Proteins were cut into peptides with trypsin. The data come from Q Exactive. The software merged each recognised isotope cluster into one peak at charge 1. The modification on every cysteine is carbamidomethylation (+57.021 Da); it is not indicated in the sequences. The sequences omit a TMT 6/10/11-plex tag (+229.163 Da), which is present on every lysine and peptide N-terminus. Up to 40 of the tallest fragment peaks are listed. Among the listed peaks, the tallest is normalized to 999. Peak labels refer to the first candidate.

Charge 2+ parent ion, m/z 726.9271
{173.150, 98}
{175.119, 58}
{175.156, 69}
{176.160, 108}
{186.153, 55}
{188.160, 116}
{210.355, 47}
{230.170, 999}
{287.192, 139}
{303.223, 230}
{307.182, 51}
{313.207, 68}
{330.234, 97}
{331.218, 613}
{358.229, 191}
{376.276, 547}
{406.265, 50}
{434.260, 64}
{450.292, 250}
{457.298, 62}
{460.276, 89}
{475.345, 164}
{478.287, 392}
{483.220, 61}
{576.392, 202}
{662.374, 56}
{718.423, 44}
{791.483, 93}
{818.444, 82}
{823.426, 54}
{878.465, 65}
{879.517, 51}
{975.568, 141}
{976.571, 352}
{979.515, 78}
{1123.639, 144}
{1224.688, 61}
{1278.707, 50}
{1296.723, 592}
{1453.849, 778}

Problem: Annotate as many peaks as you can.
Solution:
- whole tag, 230.17
- a1, 303.22
- b1, 331.22
- y1, 376.28
- a2, 450.29
- b2-H2O, 460.28
- y2, 475.35
- b2, 478.29
- y3, 576.39
- b4, 662.37
- y5, 791.48
- y7, 975.57

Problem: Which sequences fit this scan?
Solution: TFPSSQTVK
Assignment confidence: confident, 99%

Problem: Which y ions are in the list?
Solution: y1, y2, y3, y5 and y7.